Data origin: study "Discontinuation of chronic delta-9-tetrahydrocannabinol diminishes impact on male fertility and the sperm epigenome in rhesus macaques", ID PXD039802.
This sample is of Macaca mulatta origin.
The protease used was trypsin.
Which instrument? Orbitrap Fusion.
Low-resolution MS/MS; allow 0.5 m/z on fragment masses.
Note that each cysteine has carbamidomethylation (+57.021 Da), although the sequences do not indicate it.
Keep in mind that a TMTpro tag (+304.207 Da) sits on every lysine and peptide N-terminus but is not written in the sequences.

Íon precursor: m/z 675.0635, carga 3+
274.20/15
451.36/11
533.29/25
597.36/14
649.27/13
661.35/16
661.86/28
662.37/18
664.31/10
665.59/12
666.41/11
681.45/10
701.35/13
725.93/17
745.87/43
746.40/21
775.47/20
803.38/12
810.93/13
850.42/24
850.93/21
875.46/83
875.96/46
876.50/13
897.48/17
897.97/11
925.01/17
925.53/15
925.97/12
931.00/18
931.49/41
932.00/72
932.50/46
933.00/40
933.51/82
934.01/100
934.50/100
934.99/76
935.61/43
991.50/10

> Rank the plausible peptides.
LDEVKEQVAEVR [99%]

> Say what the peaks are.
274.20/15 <y(2)>
451.36/11 <?>
533.29/25 <b(2)>
597.36/14 <b(5)^2>
649.27/13 <?>
661.35/16 <?>
661.86/28 <b(6)^2>
662.37/18 <b(3)>
664.31/10 <?>
665.59/12 <?>
666.41/11 <?>
681.45/10 <y(9)^2>
701.35/13 <y(6)>
725.93/17 <b(7)^2>
745.87/43 <y(10)^2>
746.40/21 <?>
775.47/20 <b(8)^2>
803.38/12 <y(11)^2>
810.93/13 <b(9)^2>
850.42/24 <?>
850.93/21 <?>
875.46/83 <b(10)^2>
875.96/46 <?>
876.50/13 <?>
897.48/17 <?>
897.97/11 <?>
925.01/17 <b(11)^2>
925.53/15 <?>
925.97/12 <?>
931.00/18 <?>
931.49/41 <?>
932.00/72 <?>
932.50/46 <?>
933.00/40 <?>
933.51/82 <?>
934.01/100 <?>
934.50/100 <?>
934.99/76 <?>
935.61/43 <?>
991.50/10 <?>

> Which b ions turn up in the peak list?
b2, b3, b5, b6, b7, b8, b9, b10 and b11.

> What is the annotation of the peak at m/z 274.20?
That peak, m/z 274.20, is y(2): the last 2 residues (VR), charge 1+.

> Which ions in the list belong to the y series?
y2, y6, y9, y10 and y11.